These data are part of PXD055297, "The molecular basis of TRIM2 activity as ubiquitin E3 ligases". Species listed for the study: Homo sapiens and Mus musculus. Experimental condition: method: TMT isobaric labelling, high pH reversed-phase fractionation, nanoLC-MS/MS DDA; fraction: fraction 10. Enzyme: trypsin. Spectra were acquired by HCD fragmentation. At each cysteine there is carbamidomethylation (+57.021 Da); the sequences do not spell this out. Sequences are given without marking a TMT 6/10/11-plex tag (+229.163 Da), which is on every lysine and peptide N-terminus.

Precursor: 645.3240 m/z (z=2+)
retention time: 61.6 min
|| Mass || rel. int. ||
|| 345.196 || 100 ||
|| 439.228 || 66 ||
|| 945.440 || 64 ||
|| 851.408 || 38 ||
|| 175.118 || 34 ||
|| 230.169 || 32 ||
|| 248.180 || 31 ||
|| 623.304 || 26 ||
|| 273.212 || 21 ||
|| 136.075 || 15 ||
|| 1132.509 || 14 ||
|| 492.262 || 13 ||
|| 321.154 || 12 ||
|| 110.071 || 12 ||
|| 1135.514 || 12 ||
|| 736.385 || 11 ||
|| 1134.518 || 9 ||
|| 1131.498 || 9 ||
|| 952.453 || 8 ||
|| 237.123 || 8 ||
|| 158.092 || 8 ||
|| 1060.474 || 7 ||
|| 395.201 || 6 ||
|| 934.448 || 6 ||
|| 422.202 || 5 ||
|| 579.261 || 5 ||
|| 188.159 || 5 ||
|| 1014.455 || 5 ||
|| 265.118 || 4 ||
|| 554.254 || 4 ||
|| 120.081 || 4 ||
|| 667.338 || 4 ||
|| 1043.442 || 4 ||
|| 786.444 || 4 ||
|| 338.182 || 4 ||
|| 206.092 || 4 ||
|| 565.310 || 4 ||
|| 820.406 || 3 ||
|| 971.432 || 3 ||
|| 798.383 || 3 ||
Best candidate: N[+0.9840]FMIDTYR (high)
Modified residues: deamidation on N1
Mass error: +0.8 ppm
Explained intensity: 75%
Cleavages seen: 7 of 7
Measured neutral mass: 1288.633 Da
Fragment assignments: y1 (175.118), y2 (338.182), y3 (439.228), y4 (554.254), y5 (667.338), y6 (798.383), y7 (945.440), b1 (345.196), b2 (492.262), b3 (623.304), b4 (736.385), b5 (851.408), b6 (952.453), y1-17 (158.092), y2-17 (321.154), y3-17 (422.202), b6-18 (934.448), internal TY-28 (237.123), internal TY (265.118), immonium F (120.081), immonium Y (136.075), intact tag (230.169)